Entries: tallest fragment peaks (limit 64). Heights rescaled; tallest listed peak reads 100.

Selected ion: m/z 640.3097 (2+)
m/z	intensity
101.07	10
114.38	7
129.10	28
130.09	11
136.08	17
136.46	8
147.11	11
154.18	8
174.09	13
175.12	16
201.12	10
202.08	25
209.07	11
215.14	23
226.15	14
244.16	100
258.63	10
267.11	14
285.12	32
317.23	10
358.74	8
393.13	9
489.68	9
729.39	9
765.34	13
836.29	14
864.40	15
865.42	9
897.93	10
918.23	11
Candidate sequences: {"NSTIVEGYGDPK": "90%"}
Modified residues: none; Elemental formula: C55H86N14O21; Theoretical neutral mass: 1278.6092 Da; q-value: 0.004; Protein match: Chaperonin GroEL (groEL, A0A0K2G9S5); Protein's organism: Nitrospira moscoviensis; Peptide ends: one end was not made by the enzyme
Peak assignments: y1-H2O 129.10, y1-NH3 130.09, immonium Y 136.08, y1 147.11, a2 174.09, b2 202.08, TI internal 215.14, y2-H2O 226.15, y2 244.16, b3-H2O 285.12, y7 765.34, b8 864.40

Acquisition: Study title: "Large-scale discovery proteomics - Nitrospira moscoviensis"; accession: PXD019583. Origin (species): Nitrospira moscoviensis. Conditions of this sample: run type: fraction series; strain: M-1; genome: NZ_CP011801.1; material: cells; medium: NOB mineral salts medium with nitrite; setting: membrane bioreactor, steady state; extract: soluble protein fraction, high pH reversed-phase fractionated; fraction: high pH fraction 2. Enzyme: trypsin. Mass spectrometer used: Q Exactive.